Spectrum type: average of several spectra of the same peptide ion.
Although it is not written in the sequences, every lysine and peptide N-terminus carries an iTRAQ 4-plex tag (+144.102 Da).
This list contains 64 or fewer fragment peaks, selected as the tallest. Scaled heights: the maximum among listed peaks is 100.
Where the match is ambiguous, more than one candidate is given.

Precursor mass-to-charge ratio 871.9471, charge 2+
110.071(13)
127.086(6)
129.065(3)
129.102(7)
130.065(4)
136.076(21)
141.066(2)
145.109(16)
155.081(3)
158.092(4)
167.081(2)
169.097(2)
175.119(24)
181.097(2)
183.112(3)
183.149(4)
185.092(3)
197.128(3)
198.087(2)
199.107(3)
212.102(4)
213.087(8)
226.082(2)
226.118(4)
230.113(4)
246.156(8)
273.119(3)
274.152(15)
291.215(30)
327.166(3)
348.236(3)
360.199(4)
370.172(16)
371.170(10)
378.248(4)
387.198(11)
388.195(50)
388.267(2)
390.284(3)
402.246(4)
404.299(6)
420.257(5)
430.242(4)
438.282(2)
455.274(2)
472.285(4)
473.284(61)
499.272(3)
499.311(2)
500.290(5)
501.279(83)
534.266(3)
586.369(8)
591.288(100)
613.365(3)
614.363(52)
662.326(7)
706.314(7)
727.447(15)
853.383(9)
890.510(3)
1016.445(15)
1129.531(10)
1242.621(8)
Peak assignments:
ion	m/z
y1	175.12
y3	387.20
y4	534.27
y5	591.29
y6	706.31
y7	853.38
y8	1016.45
y9	1129.53
y10	1242.62
b1	274.15
b2	388.20
b3	501.28
b4	614.36
b5	727.45
b6	890.51
y1-NH3	158.09
y2-NH3	273.12
b2-NH3	371.17
a1	246.16
a2	360.20
a3	473.28
a4	586.37
int. PD-CO	185.09
int. PD	213.09
immonium Y	136.08
cleaved tag	145.11
Best hit: ENIIIYFDGFPDR
Match probability: 99%
Modifications: only the fixed ones; Share of listed intensity explained: 75%; Backbone bonds with an ion: 11 of 12

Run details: Taxonomy: Plasmodium falciparum. Precursors were fragmented using HCD.